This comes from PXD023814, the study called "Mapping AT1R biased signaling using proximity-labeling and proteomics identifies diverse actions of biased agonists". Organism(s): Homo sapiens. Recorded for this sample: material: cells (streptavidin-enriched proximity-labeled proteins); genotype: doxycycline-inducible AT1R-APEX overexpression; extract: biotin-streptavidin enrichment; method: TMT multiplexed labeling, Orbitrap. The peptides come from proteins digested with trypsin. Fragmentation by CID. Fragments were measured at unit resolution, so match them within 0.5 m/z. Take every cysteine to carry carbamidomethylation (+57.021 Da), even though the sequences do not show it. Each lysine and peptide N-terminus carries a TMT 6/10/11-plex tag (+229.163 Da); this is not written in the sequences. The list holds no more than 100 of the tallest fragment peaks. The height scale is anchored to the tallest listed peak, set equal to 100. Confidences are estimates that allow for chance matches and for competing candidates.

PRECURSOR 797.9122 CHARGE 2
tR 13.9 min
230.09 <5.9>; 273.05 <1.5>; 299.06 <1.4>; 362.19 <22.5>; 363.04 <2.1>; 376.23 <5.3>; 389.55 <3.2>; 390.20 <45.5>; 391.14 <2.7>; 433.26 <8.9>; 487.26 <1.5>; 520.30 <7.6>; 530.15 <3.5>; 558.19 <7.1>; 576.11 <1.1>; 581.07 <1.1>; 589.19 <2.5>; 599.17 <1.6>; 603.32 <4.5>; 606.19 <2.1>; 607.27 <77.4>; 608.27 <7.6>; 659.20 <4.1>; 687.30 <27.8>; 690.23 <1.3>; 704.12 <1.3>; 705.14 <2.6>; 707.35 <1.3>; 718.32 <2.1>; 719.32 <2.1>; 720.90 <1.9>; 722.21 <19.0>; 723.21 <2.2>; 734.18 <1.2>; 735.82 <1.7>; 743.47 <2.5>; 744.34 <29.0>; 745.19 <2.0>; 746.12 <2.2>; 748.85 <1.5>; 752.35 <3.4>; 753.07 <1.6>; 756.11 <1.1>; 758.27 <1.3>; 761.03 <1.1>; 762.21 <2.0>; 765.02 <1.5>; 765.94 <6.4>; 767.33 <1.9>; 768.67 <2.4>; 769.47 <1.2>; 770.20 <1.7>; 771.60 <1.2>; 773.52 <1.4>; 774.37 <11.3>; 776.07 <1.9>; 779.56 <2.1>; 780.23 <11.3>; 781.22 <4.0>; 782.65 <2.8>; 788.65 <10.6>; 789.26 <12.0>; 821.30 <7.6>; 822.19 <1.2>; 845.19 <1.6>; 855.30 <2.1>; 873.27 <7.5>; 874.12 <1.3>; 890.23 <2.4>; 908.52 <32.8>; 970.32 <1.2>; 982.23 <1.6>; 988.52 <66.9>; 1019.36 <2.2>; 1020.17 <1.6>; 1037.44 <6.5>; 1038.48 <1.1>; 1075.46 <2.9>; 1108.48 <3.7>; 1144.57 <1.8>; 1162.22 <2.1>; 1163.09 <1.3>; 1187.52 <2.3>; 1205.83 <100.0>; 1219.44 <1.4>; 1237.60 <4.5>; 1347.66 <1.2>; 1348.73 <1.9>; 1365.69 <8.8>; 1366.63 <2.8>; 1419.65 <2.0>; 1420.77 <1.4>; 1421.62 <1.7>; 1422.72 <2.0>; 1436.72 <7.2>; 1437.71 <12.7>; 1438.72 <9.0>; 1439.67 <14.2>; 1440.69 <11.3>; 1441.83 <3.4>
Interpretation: CPAESVDSSGK (almost certain, 99%)
PTMs: only the fixed ones
Matched intensity: 69%
Bond coverage: 10 of 10
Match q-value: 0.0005
From protein: Ankycorbin (RAI14, Q9P0K7)
Observed mass: 1593.810 Da
Annotated peaks: 376.23 = y1, 433.26 = y2, 520.30 = y3, 607.27 = y4, 722.21 = y5, 821.30 = y6, 908.52 = y7, 1037.44 = y8, 1108.48 = y9, 1205.83 = y10, 603.32 = y10^2, 390.20 = b1, 558.19 = b3, 687.30 = b4, 774.37 = b5, 873.27 = b6, 988.52 = b7, 1075.46 = b8, 589.19 = y4-H2O, 1019.36 = y8-H2O, 1187.52 = y10-H2O, 855.30 = b6-H2O, 362.19 = a1, 530.15 = a3, 659.20 = a4, 788.65 = p-H2O^2, 391.14 = b1+i, 608.27 = y4+i, 723.21 = y5+i, 822.19 = y6+i, 874.12 = b6+i, 1020.17 = y8-H2O+i, 1038.48 = y8+i